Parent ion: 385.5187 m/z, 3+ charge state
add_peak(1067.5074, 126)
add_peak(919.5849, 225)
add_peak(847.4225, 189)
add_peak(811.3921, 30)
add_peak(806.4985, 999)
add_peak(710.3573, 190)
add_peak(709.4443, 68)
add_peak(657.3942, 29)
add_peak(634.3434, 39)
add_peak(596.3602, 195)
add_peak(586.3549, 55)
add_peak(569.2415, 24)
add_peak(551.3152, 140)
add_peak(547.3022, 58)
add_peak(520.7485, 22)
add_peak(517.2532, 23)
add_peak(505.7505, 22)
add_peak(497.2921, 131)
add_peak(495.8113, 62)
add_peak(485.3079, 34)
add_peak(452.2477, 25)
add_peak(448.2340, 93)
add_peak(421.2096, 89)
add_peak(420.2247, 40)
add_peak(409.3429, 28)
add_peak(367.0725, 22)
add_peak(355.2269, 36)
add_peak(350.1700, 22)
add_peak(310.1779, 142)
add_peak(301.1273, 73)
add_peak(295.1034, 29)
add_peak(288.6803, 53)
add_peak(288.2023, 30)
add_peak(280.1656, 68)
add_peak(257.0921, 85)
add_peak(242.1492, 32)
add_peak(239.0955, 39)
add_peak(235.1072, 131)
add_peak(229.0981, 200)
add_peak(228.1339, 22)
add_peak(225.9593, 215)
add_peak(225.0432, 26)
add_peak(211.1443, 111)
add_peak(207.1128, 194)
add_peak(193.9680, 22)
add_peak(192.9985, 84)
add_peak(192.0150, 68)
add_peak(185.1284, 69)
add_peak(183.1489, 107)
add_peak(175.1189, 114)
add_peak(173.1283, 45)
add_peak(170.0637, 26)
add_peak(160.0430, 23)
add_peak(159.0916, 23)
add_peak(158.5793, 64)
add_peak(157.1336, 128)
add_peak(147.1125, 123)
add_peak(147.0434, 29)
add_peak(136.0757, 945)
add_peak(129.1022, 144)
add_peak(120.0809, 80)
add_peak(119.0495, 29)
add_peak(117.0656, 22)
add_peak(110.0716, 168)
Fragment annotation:
175.1189 → y1
288.2023 → y2
448.2340 → y3
547.3022 → y4
847.4225 → y6
505.7505 → y7++
1067.5074 → y8
117.0656 → a2
110.0716 → Imm-H
136.0757 → Imm-Y
Rank 1: SGYHYVC[Carbamidomethyl]LR
Conf.: 0.99
Elemental formula: C51H75N15O14S
Calculated monoisotopic mass: 1153.5339 Da
Precursor error: +0.4 ppm
Matched intensity: 26%
Backbone bonds with an ion: 7 of 8
Organism: Homo sapiens

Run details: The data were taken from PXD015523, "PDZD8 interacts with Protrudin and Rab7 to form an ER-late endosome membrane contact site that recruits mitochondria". The sample derives from Homo sapiens. DSP-crosslinked HCT116 lysates; antibody pull-down on protein G magnetic beads, on-column trypsin digestion, C18 StageTips; 50 cm PepMap column, 140 min gradient, Q Exactive Plus, data-dependent top-10 HCD; MaxQuant/Andromeda peak lists. The sample: strain: HCT116; material: cells; treatment: DSP crosslinking; extract: immunoprecipitation, on-bead tryptic digest. The protease here was trypsin. Instrument = Q Exactive Plus. Charge deconvolution was applied to those fragments whose charge was readable.